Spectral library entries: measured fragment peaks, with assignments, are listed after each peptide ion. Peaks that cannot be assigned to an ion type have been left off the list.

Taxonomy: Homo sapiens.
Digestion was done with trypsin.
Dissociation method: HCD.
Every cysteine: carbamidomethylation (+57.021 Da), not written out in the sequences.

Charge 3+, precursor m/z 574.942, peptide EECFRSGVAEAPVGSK
```text
mz 487.29 intens 100 "y5"
mz 848.33 intens 88 "b7-H2O"
mz 558.33 intens 69 "y6"
mz 758.40 intens 64 "y8"
mz 129.10 intens 64 "y1-H2O"
mz 947.40 intens 57 "b8-H2O"
mz 687.37 intens 44 "y7"
mz 291.17 intens 42 "y3"
mz 732.87 intens 41 "y14^2+"
mz 1018.44 intens 31 "b9-H2O"
mz 401.11 intens 22 "b3-H2O"
mz 201.09 intens 20 "int AE"
mz 652.85 intens 17 "y13^2+"
mz 173.09 intens 17 "int AE-CO"
mz 1147.48 intens 16 "b10-H2O"
mz 231.10 intens 15 "a2"
mz 669.36 intens 14 "y7-H2O"
mz 244.15 intens 13 "y5^2+"
mz 241.08 intens 13 "b2-H2O"
mz 133.04 intens 12 "immonium C(cam)"
mz 579.32 intens 12 "y12^2+"
mz 704.28 intens 12 "b5-H2O"
mz 390.23 intens 10 "y4"
mz 866.35 intens 10 "b7"
mz 147.11 intens 7 "y1"
mz 797.39 intens 7 "y15^2+"
mz 234.14 intens 7 "y2"
mz 254.15 intens 7 "int PVG"
mz 540.31 intens 7 "y6-H2O"
mz 259.09 intens 7 "b2"
mz 120.08 intens 4 "immonium F"
mz 469.28 intens 4 "y5-H2O"
```
P(correct): 99%

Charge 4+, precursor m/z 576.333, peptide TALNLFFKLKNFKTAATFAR
```text
mz 145.10 intens 100 "a2"
mz 737.39 intens 65 "y7"
mz 173.09 intens 58 "b2"
mz 228.13 intens 45 "int LN"
mz 896.01 intens 39 "b16-H2O^2+"
mz 710.74 intens 32 "y18^3+"
mz 120.08 intens 32 "immonium F"
mz 822.47 intens 32 "y14^2+ M+1"
mz 636.35 intens 31 "y6"
mz 565.31 intens 27 "y5"
mz 895.51 intens 22 "y15^2+"
mz 821.98 intens 22 "y14^2+"
mz 635.37 intens 22 "y16^3+ M+1"
mz 673.05 intens 21 "y17^3+"
mz 200.14 intens 16 "int LN-CO"
mz 494.27 intens 16 "y4"
mz 597.68 intens 15 "y15^3+ M+1"
mz 748.44 intens 15 "y13^2+"
mz 597.34 intens 12 "y15^3+"
mz 635.03 intens 12 "y16^3+"
mz 865.49 intens 11 "y8"
mz 341.22 intens 11 "int LNL"
mz 175.12 intens 11 "y1"
mz 719.38 intens 10 "y7-H2O"
mz 276.17 intens 10 "int FK"
mz 952.05 intens 9 "y16^2+"
mz 1127.60 intens 8 "y10 M+1"
mz 393.22 intens 8 "y3"
mz 299.17 intens 7 "int ALN"
mz 684.39 intens 7 "y12^2+"
mz 1126.60 intens 7 "y10"
mz 375.21 intens 7 "int NLF"
```
P(correct): 99%

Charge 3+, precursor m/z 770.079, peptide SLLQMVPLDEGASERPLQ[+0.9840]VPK
```text
mz 818.93 intens 100 "y15^2+"
mz 244.17 intens 47 "y2"
mz 868.97 intens 34 "y16^2+ M+1"
mz 201.12 intens 33 "b2"
mz 934.49 intens 30 "y17^2+ M+1"
mz 242.15 intens 28 "int LQ"
mz 173.13 intens 26 "a2"
mz 868.47 intens 25 "y16^2+"
mz 933.99 intens 20 "y17^2+"
mz 990.00 intens 13 "y18-NH3^2+ M+1"
mz 314.21 intens 12 "b3"
mz 998.52 intens 10 "y18^2+ M+1"
mz 373.19 intens 10 "int LQM"
mz 989.51 intens 10 "y18-NH3^2+"
mz 573.31 intens 8 "b5"
mz 442.27 intens 8 "b4"
mz 1636.86 intens 7 "y15"
mz 359.17 intens 7 "int QMV"
mz 260.11 intens 7 "int QM"
mz 343.23 intens 7 "y3"
mz 226.15 intens 6 "y2-H2O"
mz 656.35 intens 6 "y12^2+"
mz 998.02 intens 6 "y18^2+"
mz 326.17 intens 6 "int PLD"
mz 1182.65 intens 5 "y11"
mz 183.15 intens 5 "int PL-CO"
mz 810.42 intens 5 "y15-NH3^2+"
mz 129.10 intens 5 "y1-H2O"
mz 1426.72 intens 4 "y13"
mz 555.29 intens 4 "b5-H2O"
mz 455.21 intens 4 "int PLDE"
mz 424.26 intens 4 "b4-H2O"
mz 1311.69 intens 4 "y12"
mz 989.01 intens 4 "y18-H2O^2+"
mz 147.11 intens 4 "y1"
mz 714.36 intens 3 "y13^2+ M+1"
mz 713.86 intens 3 "y13^2+"
mz 472.26 intens 3 "int LQMV"
mz 296.20 intens 3 "b3-H2O"
mz 809.93 intens 3 "y15-H2O^2+"
mz 211.14 intens 3 "int PL"
```
P(correct): 99%

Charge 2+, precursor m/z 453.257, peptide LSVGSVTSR
```text
mz 606.32 intens 100 "y6"
mz 705.39 intens 59 "y7"
mz 792.42 intens 42 "y8"
mz 201.12 intens 25 "b2"
mz 173.13 intens 19 "a2"
mz 549.30 intens 19 "y5"
mz 363.20 intens 10 "y3"
mz 282.18 intens 10 "b3-H2O"
mz 462.27 intens 9 "y4"
mz 159.11 intens 8 "int SV-CO"
mz 175.12 intens 5 "y1"
mz 774.41 intens 5 "y8-H2O"
mz 588.31 intens 5 "y6-H2O"
mz 183.11 intens 4 "b2-H2O"
mz 344.19 intens 4 "y7-H2O^2+"
mz 353.20 intens 4 "y7^2+"
mz 266.15 intens 4 "y5-H2O^2+"
mz 187.11 intens 3 "int SV"
mz 129.10 intens 3 "int VG-CO"
mz 244.13 intens 3 "int SVG"
mz 687.37 intens 3 "y7-H2O"
mz 157.10 intens 3 "int VG"
mz 189.09 intens 2 "int TS"
mz 262.15 intens 2 "y2"
mz 346.17 intens 2 "y3-NH3"
mz 426.23 intens 1 "b5-H2O"
mz 226.12 intens 1 "int SVG-H2O"
```
P(correct): 99%

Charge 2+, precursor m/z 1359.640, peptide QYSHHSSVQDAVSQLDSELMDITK
```text
mz 1351.13 intens 100 "parent-NH3^2+"
mz 936.47 intens 36 "y8"
mz 1350.63 intens 29 "parent-H2O^2+"
mz 476.27 intens 24 "y4"
mz 361.25 intens 23 "y3"
mz 607.31 intens 20 "y5"
mz 1379.67 intens 19 "y12"
mz 720.40 intens 19 "y6"
mz 1549.78 intens 18 "y14"
mz 1322.58 intens 18 "b12-NH3"
mz 1152.47 intens 17 "b10-NH3"
mz 248.16 intens 16 "y2"
mz 1339.60 intens 14 "b12"
mz 653.28 intens 14 "b5"
mz 1170.51 intens 13 "b21-H2O^2+"
mz 636.25 intens 13 "b5-NH3"
mz 1051.50 intens 12 "y9"
mz 1164.58 intens 10 "y10"
mz 926.41 intens 10 "b8"
mz 991.43 intens 9 "b18-NH3^2+"
mz 723.28 intens 9 "b6-NH3"
mz 499.19 intens 9 "b4-NH3"
mz 1037.44 intens 9 "b9-NH3"
mz 1169.49 intens 8 "b10"
mz 2066.02 intens 8 "y19"
mz 1151.49 intens 8 "b10-H2O"
mz 1179.52 intens 8 "b21^2+"
mz 908.40 intens 8 "b8-H2O"
mz 1223.51 intens 8 "b11-NH3"
mz 1765.78 intens 8 "b16-NH3"
mz 999.94 intens 7 "b18^2+"
mz 516.22 intens 7 "b4"
mz 909.39 intens 7 "b8-NH3"
mz 1102.03 intens 6 "y20^2+"
mz 498.21 intens 6 "b4-H2O"
mz 1227.56 intens 6 "b22-NH3^2+"
mz 1047.97 intens 6 "b19-NH3^2+"
mz 1054.47 intens 6 "b9"
mz 129.10 intens 6 "y1-H2O"
mz 110.07 intens 6 "immonium H"
mz 1056.49 intens 5 "b19^2+"
mz 740.31 intens 5 "b6"
mz 1664.80 intens 5 "y15"
mz 625.28 intens 5 "a5"
mz 635.27 intens 5 "b5-H2O"
mz 1321.59 intens 5 "b12-H2O"
mz 1292.64 intens 5 "y11"
mz 1287.09 intens 5 "y23-NH3^2+"
mz 883.39 intens 5 "b16-NH3^2+"
mz 1214.07 intens 5 "y22^2+"
mz 1478.74 intens 5 "y13"
mz 1792.86 intens 4 "y16"
mz 147.11 intens 4 "y1"
mz 330.17 intens 4 "int SEL"
mz 360.16 intens 4 "int LMD"
```
P(correct): 99%